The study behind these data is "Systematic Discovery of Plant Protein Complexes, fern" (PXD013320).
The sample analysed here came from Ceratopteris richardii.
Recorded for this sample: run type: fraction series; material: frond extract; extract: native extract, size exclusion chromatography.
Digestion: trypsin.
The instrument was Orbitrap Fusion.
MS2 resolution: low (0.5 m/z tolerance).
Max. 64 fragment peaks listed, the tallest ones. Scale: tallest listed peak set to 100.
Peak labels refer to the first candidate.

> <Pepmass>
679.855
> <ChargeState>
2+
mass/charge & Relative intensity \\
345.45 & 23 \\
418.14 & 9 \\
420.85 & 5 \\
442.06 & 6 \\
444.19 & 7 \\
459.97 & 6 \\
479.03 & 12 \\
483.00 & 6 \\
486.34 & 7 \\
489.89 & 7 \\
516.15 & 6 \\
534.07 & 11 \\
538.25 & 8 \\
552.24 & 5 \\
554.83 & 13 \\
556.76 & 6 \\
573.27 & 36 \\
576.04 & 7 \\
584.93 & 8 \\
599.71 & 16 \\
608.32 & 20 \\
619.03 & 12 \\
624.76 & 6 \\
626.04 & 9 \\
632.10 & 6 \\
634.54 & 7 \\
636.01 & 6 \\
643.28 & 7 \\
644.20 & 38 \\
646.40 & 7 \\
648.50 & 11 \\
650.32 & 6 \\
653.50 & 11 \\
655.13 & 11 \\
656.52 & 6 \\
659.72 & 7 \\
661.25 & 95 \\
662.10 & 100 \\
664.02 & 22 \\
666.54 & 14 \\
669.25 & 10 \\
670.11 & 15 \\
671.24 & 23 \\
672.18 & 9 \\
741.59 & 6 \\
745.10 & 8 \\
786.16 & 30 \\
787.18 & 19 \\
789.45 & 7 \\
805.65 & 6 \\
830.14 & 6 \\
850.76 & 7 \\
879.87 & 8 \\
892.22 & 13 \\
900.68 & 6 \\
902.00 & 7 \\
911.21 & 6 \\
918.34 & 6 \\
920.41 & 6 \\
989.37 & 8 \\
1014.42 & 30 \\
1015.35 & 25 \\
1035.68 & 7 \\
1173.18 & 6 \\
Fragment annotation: 459.97 = y3 +RER, 573.27 = y4 +L, 444.19 = b4, 442.06 = y3-H2O, 644.20 = y5 or b6, 786.16 = b8 or y7
Best hit: ESLNEAAALRER
Posterior probability: 0.90
PTMs: none | Explained intensity: 14% | Cleavages seen: 3 of 11 | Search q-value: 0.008 | From protein: Exocyst complex component Sec10 (KP509_21G040200, A0A8T2SC84) | Organism: Ceratopteris richardii | Observed mass: 1357.695 Da | Order taken from the database: E1-N4, E5-A8, R10-R12